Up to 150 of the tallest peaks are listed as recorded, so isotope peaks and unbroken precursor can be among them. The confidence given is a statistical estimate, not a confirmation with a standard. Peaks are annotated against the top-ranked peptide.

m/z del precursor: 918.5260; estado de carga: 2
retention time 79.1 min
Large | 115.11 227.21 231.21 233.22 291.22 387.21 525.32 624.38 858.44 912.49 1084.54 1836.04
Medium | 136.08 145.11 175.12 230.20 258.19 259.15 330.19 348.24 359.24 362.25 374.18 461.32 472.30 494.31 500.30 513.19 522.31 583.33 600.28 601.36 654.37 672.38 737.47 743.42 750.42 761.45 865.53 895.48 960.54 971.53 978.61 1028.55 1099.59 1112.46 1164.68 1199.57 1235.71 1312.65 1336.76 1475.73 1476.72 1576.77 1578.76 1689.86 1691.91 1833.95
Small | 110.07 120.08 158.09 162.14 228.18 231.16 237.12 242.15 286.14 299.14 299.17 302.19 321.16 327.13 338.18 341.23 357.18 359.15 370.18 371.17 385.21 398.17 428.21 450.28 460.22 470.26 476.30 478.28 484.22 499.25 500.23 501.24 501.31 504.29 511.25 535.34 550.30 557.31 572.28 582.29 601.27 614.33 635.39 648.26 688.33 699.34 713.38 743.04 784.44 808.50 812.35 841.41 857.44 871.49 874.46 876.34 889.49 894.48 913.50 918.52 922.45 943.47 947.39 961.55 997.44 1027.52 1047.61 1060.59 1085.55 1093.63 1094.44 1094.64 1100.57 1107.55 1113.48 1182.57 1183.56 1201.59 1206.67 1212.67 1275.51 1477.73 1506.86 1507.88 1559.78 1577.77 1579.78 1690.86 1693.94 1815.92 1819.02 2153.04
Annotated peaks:
115.11: reporter ion
136.08: imm Y
145.11: intact tag
231.16: a1
242.15: int. AGI
259.15: b1
286.14: int. DLG
291.22: y1
302.19: a2
330.19: b2
359.15: int. TAAD
362.25: y2
370.18: b3-NH3
387.21: b3
472.30: a4
500.30: b4
525.32: y3
583.33: b5-H2O
624.38: y4
654.37: b6-H2O
672.38: b6
737.47: y5
743.42: b7
808.50: y6
841.41: b8-NH3
858.44: b8
865.53: y7
918.52: parent²⁺
971.53: b9
978.61: y8
1028.55: b10
1093.63: y9
1094.64: y9 13C
1099.59: b11
1164.68: y10
1212.67: b12
1235.71: y11
1336.76: y12
1506.86: y14
1836.04: parent
Suggested sequence: [iTRAQ4plex]-NAGITAADLGAIVYAK[iTRAQ4plex], 0.99
Modifications: an iTRAQ 4-plex tag on the N-terminus and an iTRAQ 4-plex tag on K16
Monoisotopic mass: 1835.0396 Da
Explained intensity: 44%
Bonds covered: 15 of 15
Observed mass: 1835.037 Da
Order taken from the database: none
Probably co-isolated: [iTRAQ4plex]-ITYIDGDQGLLYYR/2 at m/z 917.48, with y1 175.12, y2 338.18, b2 359.24, y3 501.24, b3 522.31, y4 614.33, b4 635.39, b5 750.42, y6 784.44, y7 912.49, y8 1027.52, y9 1084.54, y10 1199.57, y11 1312.65, y12 1475.73, y13 1576.77

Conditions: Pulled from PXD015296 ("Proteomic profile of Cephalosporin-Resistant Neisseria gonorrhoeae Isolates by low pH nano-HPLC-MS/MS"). Taxon: Neisseria gonorrhoeae. Sample details: material: cells; medium: GC agar; time: 20 h growth; extract: whole-cell lysate, tryptic peptides; itraq channels: reference strain ATCC 49226 (114) and three cephalosporin-resistant clinical isolates (115, 116, 117). Proteins were subjected to digestion with trypsin. Instrument: Q Exactive.